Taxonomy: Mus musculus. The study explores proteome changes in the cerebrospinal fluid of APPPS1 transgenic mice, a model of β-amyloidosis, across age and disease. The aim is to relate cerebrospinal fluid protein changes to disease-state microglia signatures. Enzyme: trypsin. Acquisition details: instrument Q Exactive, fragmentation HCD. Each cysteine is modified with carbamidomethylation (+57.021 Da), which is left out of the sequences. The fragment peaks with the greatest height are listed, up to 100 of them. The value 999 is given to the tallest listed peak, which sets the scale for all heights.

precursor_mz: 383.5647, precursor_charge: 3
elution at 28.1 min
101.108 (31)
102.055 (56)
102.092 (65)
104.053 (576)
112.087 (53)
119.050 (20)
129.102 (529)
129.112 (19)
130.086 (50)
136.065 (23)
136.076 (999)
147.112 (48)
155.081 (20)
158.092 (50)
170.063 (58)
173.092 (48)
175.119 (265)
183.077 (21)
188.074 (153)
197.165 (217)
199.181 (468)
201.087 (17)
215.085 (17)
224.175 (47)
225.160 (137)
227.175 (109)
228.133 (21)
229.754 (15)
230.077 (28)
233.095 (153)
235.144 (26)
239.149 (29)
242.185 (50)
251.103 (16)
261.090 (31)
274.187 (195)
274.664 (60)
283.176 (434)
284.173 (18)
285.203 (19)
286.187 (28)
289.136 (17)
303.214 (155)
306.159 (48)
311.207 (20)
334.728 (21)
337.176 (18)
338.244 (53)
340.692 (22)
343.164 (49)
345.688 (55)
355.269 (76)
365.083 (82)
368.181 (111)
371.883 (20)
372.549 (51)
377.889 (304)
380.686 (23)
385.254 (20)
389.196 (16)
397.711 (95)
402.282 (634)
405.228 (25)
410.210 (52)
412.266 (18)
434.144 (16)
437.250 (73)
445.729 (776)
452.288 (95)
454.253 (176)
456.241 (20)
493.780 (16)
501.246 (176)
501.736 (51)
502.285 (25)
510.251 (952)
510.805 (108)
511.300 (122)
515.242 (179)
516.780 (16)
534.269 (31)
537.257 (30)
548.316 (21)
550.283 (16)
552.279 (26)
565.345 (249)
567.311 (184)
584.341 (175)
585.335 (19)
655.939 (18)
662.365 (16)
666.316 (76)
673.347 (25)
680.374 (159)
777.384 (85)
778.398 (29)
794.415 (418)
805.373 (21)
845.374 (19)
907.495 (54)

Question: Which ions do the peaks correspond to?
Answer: 101.108 (a1) | 112.087 (Imm-R-NH3) | 129.102 (y1-H2O) | 129.112 (Imm-R) | 130.086 (y1-NH3) | 136.076 (Imm-Y) | 147.112 (y1) | 199.181 (LI-CO internal) | 224.175 (b2-H2O) | 225.160 (b2-NH3) | 227.175 (LI internal) | 228.133 (IN internal) | 230.077 (ND internal) | 242.185 (b2) | 274.664 (y4-NH3 2+) | 283.176 (y4 2+) | 285.203 (y2-H2O) | 286.187 (y2-NH3) | 303.214 (y2) | 338.244 (b3-NH3) | 340.692 (y5 2+) | 355.269 (b3) | 377.889 (precursor-NH3 3+) | 385.254 (y3-NH3) | 389.196 (y6-NH3 2+) | 397.711 (y6 2+) | 402.282 (y3) | 452.288 (b4-NH3) | 454.253 (y7 2+) | 502.285 (y8-NH3 2+) | 534.269 (DYVR internal) | 548.316 (y4-NH3) | 565.345 (y4) | 567.311 (b5-NH3) | 584.341 (b5) | 662.365 (y5-H2O) | 680.374 (y5) | 777.384 (y6-NH3) | 794.415 (y6) | 907.495 (y7)

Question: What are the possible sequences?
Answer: KLINDYVRK
Estimated probability: 99%
Runners-up: -

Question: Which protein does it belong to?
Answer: Serine protease inhibitor A3A (Serpina3a, Q6P4P1), residues 178 to 186; it is shared, with other genes numbering 1.

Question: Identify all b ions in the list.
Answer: b2, b3 and b5.

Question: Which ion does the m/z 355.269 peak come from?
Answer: m/z: 355.269 | Ion: b3 | Description: the first 3 residues (KLI), charge 1+